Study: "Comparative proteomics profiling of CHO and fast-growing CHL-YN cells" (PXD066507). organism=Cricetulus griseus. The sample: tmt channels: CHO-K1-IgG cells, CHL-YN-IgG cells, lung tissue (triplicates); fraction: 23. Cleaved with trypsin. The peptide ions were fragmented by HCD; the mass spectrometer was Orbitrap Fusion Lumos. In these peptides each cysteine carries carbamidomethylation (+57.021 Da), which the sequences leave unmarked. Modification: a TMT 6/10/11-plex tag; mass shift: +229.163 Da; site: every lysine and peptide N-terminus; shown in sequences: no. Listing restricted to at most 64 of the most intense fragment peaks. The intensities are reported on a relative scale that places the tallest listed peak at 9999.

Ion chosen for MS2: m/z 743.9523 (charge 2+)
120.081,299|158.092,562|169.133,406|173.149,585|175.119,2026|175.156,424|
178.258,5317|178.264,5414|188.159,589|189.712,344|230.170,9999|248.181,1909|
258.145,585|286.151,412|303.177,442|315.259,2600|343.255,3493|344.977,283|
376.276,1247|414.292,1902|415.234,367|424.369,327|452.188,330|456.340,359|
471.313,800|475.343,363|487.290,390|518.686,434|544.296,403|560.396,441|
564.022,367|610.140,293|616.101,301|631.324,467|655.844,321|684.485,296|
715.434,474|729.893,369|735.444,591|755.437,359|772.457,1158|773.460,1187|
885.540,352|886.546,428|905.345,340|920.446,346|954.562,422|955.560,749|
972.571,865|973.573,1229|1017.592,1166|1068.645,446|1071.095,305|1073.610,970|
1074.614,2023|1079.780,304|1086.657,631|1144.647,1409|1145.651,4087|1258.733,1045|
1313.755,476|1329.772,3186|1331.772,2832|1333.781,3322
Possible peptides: {"IAGPFGLSLVQR": 0.99}
PTMs: only the fixed ones
Molecular formula: C66[13C]4H116N17[15N]O17
Theoretical neutral mass: 1485.8870 Da
Explained intensity: 40%
Cleavages seen: 9 of 11
Interpreted peaks: 120.081 immonium F; 158.092 y1-NH3; 175.119 y1; 230.170 cleaved tag; 258.145 internal GLS; 286.151 y2-NH3; 303.177 y2; 315.259 a1; 343.255 b1; 414.292 b2; 415.234 internal PFGL; 471.313 b3; 715.434 b5; 735.444 prec-NH3^2; 755.437 y7-NH3; 772.457 b6; 885.540 b7; 954.562 b8-H2O; 972.571 b8; 1073.610 y10; 1144.647 y11